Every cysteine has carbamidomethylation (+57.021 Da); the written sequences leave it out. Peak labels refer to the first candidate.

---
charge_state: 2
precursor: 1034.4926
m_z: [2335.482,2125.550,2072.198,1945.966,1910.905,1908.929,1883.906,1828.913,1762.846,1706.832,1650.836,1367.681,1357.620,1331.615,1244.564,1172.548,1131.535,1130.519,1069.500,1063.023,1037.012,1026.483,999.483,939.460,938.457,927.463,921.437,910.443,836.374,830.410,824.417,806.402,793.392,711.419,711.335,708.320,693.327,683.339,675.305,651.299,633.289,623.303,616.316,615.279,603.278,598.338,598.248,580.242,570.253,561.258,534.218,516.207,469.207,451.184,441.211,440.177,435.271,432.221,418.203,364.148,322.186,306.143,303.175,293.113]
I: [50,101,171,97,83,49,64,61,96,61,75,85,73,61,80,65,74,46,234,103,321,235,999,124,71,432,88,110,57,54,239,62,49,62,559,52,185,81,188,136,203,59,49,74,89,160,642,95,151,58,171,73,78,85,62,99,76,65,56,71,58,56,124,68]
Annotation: 303.175 y(2), 432.221 y(3), 561.258 y(4), 675.305 y(5), 999.483 y(8), 1130.519 y(9), 1244.564 y(10), 1762.846 y(14), 306.143 b(3), 469.207 b(4), 598.248 b(5), 711.335 b(6), 824.417 b(7), 938.457 b(8), 1069.500 b(9), 580.242 b(5)-18, 693.327 b(6)-18, 806.402 b(7)-18, 921.437 b(8)-17, 441.211 a(4), 570.253 a(5), 683.339 a(6), 293.113 int YE, 440.177 int FYE
Potential peptides:
- SAFYEILNMPNLNEEQR | 99%
PTMs: none
Elemental formula: C90H138N24O30S
Theoretical neutral mass: 2066.9731 Da
Error: -1.2 ppm
Matched intensity: 52%
From protein: Immunoglobulin G-binding protein A (spa, P38507)
Precursor neutral mass: 2066.971 Da
Termini: one end was not made by the enzyme

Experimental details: Organism of origin: Homo sapiens. The sample: strain: Caco-2; material: cells. For digestion, trypsin was used. These spectra were measured on Q Exactive. Fragment peaks have been charge-reduced to 1+ wherever their charge could be determined.